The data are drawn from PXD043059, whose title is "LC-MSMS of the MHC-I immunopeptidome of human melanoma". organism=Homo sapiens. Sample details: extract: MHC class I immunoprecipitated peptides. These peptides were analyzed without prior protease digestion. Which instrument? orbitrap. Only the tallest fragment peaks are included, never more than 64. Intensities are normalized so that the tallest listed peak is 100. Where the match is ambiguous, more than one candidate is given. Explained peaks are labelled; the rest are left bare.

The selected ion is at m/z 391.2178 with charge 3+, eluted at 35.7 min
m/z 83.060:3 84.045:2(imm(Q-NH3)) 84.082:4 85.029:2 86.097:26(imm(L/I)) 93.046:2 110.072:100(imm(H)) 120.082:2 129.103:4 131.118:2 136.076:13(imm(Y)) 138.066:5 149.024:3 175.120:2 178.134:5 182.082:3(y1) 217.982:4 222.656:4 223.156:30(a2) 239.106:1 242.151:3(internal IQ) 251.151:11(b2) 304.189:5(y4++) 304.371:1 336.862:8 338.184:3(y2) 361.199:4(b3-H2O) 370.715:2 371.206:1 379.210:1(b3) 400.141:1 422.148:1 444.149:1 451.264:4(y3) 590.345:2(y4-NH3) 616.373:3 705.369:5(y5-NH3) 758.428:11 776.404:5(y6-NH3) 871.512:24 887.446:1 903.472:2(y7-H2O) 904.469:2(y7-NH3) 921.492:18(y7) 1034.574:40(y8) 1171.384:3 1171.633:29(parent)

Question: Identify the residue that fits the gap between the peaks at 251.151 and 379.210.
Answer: Peak-to-peak difference 128.059; matches glutamine (Q), residue mass 128.059.

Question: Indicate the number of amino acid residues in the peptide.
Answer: 9 residues in total.

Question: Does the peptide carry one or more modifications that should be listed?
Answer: No modifications to list.

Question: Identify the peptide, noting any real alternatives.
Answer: HIQADRLRY - almost certain